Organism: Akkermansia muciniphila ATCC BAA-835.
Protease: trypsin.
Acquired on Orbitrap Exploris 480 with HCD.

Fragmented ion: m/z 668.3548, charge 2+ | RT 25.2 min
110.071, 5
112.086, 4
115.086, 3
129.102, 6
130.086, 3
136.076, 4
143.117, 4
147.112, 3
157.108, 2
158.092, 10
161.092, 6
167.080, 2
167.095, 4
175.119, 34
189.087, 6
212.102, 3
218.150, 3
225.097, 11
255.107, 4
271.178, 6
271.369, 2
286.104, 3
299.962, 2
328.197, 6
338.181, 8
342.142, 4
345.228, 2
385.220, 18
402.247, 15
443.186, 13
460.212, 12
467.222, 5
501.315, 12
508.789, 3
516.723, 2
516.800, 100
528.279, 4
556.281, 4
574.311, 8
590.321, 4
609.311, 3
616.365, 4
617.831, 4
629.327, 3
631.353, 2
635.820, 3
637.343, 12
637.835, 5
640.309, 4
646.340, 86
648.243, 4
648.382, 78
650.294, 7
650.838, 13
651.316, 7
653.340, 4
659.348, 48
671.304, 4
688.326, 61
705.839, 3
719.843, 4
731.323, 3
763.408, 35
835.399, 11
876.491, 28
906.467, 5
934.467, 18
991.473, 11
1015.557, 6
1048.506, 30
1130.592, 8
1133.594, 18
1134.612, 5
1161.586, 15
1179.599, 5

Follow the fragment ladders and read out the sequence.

Charge 2+ and m/z 668.3548 put the neutral mass of the precursor at 1334.695 Da.

y ladder, starting at 19.018 for water plus a proton, read from the C-terminus:
y1 175.119: +156.101 = R
y3 345.228: +170.109 = perhaps A + V, or G + L/I (order unknown)
y4 402.247: +57.019 = G
y5 501.315: +99.068 = V
y6 648.382: +147.067 = F
y7 763.408: +115.026 = D
y8 876.491: +113.083 = L/I
Final y -> MH+: 459.21 = a gap, left open

b series (read from the N-terminus; start 1.007, a proton):
b2 189.087: +188.080 = perhaps G + M, or S + T (order unknown)
b4 460.212: +271.125 = perhaps D + R (order unknown)
b6 688.326: +228.114 = perhaps D + L/I, or E + V (order unknown)
b7 835.399: +147.073 = F
b8 934.467: +99.068 = V
b9 991.473: +57.006 = G
b10 1048.506: +57.033 = G
b11 1161.586: +113.080 = L/I
The gap from the last b ion to the whole peptide (MH+, less water) is 156.11, which corresponds to R

These steps get as far as {188.080}{271.125}LDFVGGLR, leaving the gaps open. Any L could be I.

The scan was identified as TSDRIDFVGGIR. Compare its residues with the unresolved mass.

The gap of 188.080 is TS, calculated 188.080.
The gap of 271.125 is DR, calculated 271.128.
Whole peptide: calculated 1334.694 Da, measured 1334.695.

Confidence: 99%
Peak assignments: 175.119 -> y1, 345.228 -> y3, 402.247 -> y4, 501.315 -> y5, 648.382 -> y6, 763.408 -> y7, 876.491 -> y8, 516.800 -> y9^2, 574.311 -> y10^2, 617.831 -> y11^2, 189.087 -> b2, 460.212 -> b4, 688.326 -> b6, 835.399 -> b7, 934.467 -> b8, 991.473 -> b9, 1048.506 -> b10, 1161.586 -> b11, 157.108 -> y1-18, 158.092 -> y1-17, 271.178 -> y2-17, 328.197 -> y3-17, 385.220 -> y4-17, 631.353 -> y6-17, 1015.557 -> y9-17, 1130.592 -> y10-17, 609.311 -> y11-17^2, 286.104 -> b3-18, 443.186 -> b4-17, 671.304 -> b6-17, 161.092 -> a2, 906.467 -> a8, 1133.594 -> a11, 659.348 -> prec-18^2, 112.086 -> imm(R-17)